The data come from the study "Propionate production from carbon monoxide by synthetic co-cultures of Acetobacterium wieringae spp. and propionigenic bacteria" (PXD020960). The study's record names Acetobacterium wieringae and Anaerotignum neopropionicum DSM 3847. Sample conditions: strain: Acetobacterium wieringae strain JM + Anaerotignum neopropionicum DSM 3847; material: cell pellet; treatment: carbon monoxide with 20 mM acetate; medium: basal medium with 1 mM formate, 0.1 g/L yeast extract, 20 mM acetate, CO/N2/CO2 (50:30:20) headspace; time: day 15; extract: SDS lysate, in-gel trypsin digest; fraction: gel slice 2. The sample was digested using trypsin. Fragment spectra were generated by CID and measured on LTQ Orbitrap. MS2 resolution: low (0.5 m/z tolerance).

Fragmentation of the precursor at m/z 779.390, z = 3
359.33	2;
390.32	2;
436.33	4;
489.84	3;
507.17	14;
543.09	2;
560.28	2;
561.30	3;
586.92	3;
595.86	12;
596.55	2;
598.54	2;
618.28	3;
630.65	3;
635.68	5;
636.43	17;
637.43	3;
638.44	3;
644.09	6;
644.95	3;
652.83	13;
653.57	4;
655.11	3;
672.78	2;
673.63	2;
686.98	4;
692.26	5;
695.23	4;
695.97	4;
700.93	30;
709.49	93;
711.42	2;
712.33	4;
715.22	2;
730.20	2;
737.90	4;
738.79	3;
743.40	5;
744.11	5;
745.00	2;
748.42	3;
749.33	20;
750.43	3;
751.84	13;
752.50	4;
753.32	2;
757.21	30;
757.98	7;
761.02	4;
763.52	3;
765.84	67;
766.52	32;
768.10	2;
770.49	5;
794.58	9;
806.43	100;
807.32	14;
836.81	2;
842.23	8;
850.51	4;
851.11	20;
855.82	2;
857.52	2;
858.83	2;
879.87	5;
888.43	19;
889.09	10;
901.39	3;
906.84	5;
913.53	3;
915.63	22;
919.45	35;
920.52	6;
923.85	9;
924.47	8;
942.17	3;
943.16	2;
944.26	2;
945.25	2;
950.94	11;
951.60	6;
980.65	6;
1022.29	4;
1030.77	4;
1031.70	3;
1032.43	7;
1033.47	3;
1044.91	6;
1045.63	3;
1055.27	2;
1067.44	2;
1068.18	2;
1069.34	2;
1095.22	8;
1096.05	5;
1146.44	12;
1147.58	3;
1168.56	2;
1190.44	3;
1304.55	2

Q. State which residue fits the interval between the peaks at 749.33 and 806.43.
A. Delta = 57.10; match: glycine (G) (residue mass 57.02).

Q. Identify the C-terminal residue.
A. K, lysine.

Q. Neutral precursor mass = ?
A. 2335.148 Da, calculated as (m/z − 1.00728) × 3.

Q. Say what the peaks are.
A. y4 = 507.17 | b5 = 561.30 | b11^2 = 595.86 | y5 = 636.43 | y5+i = 637.43 | b12^2 = 652.83 | b13^2 = 709.49 | y6 = 749.33 | y6+i = 750.43 | b14^2 = 765.84 | b15^2 = 794.58 | y7 = 806.43 | y7+i = 807.32 | b16^2 = 851.11 | y16^2 = 888.43 | b17^2 = 915.63 | y8 = 919.45 | y8+i = 920.52 | y17^2 = 923.85 | b18^2 = 950.94 | y10 = 1146.44 | y10+i = 1147.58 | b12 = 1304.55

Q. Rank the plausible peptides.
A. C[Carbamidomethyl]SELAPLHNPANLIGIEAC[Carbamidomethyl]EK
ID confidence: 99%